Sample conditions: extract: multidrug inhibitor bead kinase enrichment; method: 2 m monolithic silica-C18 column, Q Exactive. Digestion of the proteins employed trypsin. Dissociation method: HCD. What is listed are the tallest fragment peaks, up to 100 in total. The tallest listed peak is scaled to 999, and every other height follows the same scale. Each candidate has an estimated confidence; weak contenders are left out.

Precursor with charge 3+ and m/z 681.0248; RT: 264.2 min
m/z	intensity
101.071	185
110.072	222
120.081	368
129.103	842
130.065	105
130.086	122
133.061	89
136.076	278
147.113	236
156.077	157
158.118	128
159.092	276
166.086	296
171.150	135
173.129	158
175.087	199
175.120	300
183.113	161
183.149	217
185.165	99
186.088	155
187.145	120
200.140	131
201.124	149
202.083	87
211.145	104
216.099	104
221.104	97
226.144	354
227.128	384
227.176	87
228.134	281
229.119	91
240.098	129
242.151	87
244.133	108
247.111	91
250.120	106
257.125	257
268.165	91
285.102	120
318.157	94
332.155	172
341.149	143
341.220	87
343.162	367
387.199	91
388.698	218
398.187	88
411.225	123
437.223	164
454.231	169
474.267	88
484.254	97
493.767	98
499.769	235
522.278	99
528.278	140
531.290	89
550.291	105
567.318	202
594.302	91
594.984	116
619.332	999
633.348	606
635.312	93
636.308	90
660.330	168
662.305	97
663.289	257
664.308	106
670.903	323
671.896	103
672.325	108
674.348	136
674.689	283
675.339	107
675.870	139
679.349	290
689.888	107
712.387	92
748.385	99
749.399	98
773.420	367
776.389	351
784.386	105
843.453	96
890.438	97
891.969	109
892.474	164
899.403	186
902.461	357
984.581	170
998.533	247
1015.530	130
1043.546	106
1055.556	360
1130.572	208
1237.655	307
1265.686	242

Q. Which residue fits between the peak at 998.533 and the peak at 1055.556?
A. The observed gap, 57.023, agrees with the residue mass of glycine (G), 57.021.

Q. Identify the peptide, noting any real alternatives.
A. M[+15.9949]HLAGHLPLGPQLEQLDR
Conf.: 90%
Alternatives: none

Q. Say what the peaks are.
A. 175.120 is y(1), 531.290 is y(4), 660.330 is y(5), 773.420 is y(6), 998.533 is y(8), 499.769 is y(8)++, 1055.556 is y(9), 528.278 is y(9)++, 1265.686 is y(11), 633.348 is y(11)++, 689.888 is y(12)++, 285.102 is b(2), 398.187 is b(3), 332.155 is b(6)++, 776.389 is b(7), 388.698 is b(7)++, 437.223 is b(8)++, 493.767 is b(9)++, 1043.546 is b(10), 522.278 is b(10)++, 221.104 is b(2)-CH4SO, 712.387 is b(7)-CH4SO, 242.151 is int LAG, 268.165 is int PLG, 101.071 is immonium Q, 110.072 is immonium H

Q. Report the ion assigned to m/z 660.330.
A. The peak at m/z 660.330 is the ion y(5), which here means the last 5 residues (EQLDR), charge 1+.

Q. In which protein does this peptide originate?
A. LIM domain kinase 1 (LIMK1, P53667), residues 609 to 626.

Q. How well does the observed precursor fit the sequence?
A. The theoretical m/z is 681.0264, which gives an error of -2.4 ppm.

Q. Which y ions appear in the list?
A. y1, y4, y5, y6, y8, y9, y11 and y12.